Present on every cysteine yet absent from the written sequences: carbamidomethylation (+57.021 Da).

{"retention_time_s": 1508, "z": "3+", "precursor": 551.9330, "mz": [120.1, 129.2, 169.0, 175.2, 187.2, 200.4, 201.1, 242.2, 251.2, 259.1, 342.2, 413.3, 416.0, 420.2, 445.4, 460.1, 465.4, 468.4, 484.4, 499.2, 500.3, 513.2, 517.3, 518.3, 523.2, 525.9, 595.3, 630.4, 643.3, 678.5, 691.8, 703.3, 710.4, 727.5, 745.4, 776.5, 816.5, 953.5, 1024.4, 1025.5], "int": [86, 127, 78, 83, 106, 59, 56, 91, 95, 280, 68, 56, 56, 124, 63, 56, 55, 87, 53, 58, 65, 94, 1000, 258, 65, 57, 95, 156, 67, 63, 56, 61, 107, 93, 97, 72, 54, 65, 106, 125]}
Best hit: HLTEGGDQDALPASSR
Estimated probability: 0.99
Formula: C67H108N22O27
Explained intensity: 57%
Protein match: GSCFA domain protein (Mchl_2879, B7KQF4)
Measured neutral mass: 1652.777 Da
Marked peaks: y1 175.2 | b2 251.2 | y5++ 259.1 | b9-H2O++ 468.4 | y5-NH3 500.3 | b10++ 513.2 | y5 517.3 | y5 13C 518.3 | b6 595.3 | y6 630.4 | b7 710.4 | y8 816.5 | b9 953.5 | b10 1024.4

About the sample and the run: Source species: Methylorubrum extorquens PA1. Sample conditions: strain: PA1; material: bacterial cells. For digestion, trypsin was used. Acquisition: HCD on Orbitrap Fusion. Fragments were measured at unit resolution, so match them within 0.5 m/z.